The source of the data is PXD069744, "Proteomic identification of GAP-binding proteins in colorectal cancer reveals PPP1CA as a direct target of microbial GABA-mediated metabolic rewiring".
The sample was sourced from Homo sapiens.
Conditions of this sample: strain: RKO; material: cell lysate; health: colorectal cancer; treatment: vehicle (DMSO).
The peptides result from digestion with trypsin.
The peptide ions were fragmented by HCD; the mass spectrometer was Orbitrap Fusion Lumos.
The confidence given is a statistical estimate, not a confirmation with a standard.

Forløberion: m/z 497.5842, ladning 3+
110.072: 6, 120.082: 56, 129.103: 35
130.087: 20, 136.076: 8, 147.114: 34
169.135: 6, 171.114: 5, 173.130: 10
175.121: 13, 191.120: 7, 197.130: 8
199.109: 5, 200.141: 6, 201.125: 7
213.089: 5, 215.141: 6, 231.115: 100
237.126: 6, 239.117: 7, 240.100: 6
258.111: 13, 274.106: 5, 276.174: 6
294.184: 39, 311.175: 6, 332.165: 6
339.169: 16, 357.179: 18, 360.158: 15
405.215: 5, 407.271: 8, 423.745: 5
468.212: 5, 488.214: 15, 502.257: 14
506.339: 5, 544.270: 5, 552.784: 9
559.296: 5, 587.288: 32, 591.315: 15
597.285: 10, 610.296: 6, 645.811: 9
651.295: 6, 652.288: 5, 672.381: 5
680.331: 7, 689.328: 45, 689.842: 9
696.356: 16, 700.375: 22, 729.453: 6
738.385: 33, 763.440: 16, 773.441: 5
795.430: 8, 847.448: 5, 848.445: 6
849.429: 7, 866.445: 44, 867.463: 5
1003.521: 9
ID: ISADTHQFSVTER
Probability correct: 0.99
Chemical formula: C63H99N19O23; Monoisotopic mass: 1489.7161 Da; Explained intensity: 33%; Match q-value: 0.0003; Source protein: Endoplasmic reticulum-Golgi intermediate compartment protein 2 (ERGIC2, Q96RQ1); Species: Homo sapiens; Neutral mass: 1489.731 Da; Stretches of unproven order: S9-V10, T11-E12
Assigned peaks:
110.072,imm H
120.082,imm F
173.130,a2
175.121,y1
201.125,b2
274.106,internal SAD
405.215,y3
502.257,y8(2+)
544.270,y9-17(2+)
552.784,y9(2+)
591.315,y5
610.296,y10(2+)
645.811,y11(2+)
680.331,y12-18(2+)
689.328,y12(2+)
738.385,y6
866.445,y7